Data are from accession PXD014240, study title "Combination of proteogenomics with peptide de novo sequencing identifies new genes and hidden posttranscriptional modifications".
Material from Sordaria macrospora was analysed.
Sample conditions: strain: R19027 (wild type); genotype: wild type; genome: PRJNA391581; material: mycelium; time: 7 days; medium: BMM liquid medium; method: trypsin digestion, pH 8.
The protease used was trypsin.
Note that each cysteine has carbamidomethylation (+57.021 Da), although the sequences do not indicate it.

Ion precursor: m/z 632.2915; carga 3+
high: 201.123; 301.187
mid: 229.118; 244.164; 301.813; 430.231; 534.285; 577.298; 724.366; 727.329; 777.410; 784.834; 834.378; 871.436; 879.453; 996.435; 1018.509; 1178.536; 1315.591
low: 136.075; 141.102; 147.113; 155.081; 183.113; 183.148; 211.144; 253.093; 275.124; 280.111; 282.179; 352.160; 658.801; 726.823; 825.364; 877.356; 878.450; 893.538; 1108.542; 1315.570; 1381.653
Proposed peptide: DLVDHHCFFFFEGPK (99%)
PTMs: only the fixed ones
Precursor mass error: +1.0 ppm
Cleavages seen: 12 of 14
From protein: VOC domain-containing protein (SMACR_03010, A0A8S8ZFN0)
Position in protein: 220-234
Precursor neutral mass: 1893.853 Da
Order not fixed by the main ion series: D1-L2, V3-D4
Matched peaks: y1 at 147.113, int GP at 155.081, a2 at 201.123, b2 at 229.118, y2 at 244.164, int DH at 253.093, int HH at 275.124, y3 at 301.187, int VDH at 352.160, y4 at 430.231, y5 at 577.298, y6 at 724.366, y11(2+) at 726.823, y13-NH3(2+) at 825.364, y7 at 871.436, b7 at 877.356, y8 at 1018.509, y9 at 1178.536, y10 at 1315.591